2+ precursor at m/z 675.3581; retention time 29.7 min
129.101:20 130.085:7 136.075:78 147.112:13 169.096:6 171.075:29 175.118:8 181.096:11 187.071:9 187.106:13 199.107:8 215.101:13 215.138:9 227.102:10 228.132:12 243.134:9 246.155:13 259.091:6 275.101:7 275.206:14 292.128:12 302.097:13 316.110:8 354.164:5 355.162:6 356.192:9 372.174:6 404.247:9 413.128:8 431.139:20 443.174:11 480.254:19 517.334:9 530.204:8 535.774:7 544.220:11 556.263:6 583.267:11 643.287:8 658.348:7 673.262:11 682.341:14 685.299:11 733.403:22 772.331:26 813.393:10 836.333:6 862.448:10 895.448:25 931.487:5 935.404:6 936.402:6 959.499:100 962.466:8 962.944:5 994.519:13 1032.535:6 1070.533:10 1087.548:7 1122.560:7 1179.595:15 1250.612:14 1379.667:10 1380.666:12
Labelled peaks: 147.112 (y1 +K) | 583.267 (y4 +SE[Carbamidomethyl]Y) | 682.341 (y5 +V) | 895.448 (y7 +NV) | 994.519 (y8 +V) | 1122.560 (y9 +Q) | 228.132 (b2 +LN) | 356.192 (b3 +Q) | 129.101 (y1-H2O) | 130.085 (y1-NH3) | 136.075 (immonium Y)
ID: LNQVNVVSE[Carbamidomethyl]YK
Posterior probability: 0.70

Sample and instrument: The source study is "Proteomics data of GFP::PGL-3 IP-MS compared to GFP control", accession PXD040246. This one is from Caenorhabditis elegans. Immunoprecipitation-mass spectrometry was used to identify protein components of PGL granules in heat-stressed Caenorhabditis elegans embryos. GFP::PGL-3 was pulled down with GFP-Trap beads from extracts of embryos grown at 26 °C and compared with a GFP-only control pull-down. Sample details: material: embryos; treatment: heat stress (26 °C); extract: GFP-Trap immunoprecipitation. Digestion enzyme: trypsin. The instrument in this experiment was Orbitrap Exploris 480; ions were fragmented by HCD.